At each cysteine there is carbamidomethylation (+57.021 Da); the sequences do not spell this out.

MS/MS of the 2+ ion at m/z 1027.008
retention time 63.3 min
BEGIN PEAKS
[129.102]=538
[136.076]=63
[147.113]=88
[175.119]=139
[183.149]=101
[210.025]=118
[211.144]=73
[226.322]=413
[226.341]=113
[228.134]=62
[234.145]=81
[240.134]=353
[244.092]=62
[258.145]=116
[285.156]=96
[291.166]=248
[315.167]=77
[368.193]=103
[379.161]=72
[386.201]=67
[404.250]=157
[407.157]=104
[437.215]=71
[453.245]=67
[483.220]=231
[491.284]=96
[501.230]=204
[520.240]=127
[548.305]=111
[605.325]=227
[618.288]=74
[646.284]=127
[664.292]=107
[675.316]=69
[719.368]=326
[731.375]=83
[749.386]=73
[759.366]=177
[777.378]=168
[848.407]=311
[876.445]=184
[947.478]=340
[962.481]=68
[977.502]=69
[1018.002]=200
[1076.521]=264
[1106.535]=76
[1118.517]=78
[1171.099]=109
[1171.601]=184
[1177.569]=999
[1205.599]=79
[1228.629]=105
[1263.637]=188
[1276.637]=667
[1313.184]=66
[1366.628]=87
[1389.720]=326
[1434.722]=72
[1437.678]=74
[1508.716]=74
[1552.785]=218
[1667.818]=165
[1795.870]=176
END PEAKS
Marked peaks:
y1+ +K: 147.113
y2+ +S: 234.145
y3+ +G: 291.166
y4+ +L: 404.250
y5+ +S: 491.284
y6+ +G: 548.305
y7+ +G: 605.325
y8+ +N: 719.368
y9+ +E: 848.407
y10+ +V: 947.478
y11+ +E: 1076.521
y12+ +T: 1177.569
y13+ +V: 1276.637
y14+ +L: 1389.720
y15+ +Y: 1552.785
y16+ +D: 1667.818
y18+ +GA: 1795.870
y19++ +K: 962.481
b2+ +EK: 258.145
b3+ +G: 315.167
b4+ +A: 386.201
b5+ +D: 501.230
b6+ +Y: 664.292
b7+ +L: 777.378
b8+ +V: 876.445
b9+ +T: 977.502
b10+ +E: 1106.535
b11+ +V: 1205.599
y1-H2O+: 129.102
b2-H2O+: 240.134
b4-H2O+: 368.193
b5-H2O+: 483.220
b6-H2O+: 646.284
b7-H2O+: 759.366
a7+: 749.386
precursor-H2O++: 1018.002
int. EN: 244.092
int. GADY: 407.157
immonium Y: 136.076
Possible identities:
1) EKGADYLVTEVENGGSLGSK | high
Modifications: none | Calculated mass: 2052.0011 Da | Matched intensity: 75% | Cleavages seen: 19 of 19 | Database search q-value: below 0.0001 | Neutral mass: 2052.001 Da | Order taken from the database: none

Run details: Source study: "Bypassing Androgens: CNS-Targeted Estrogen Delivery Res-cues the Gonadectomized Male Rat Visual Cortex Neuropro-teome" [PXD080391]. Organism: Rattus norvegicus. Experimental condition: strain: Brown Norway; material: visual cortex. Protease for the digest: trypsin. Instrument = Orbitrap Exploris 480.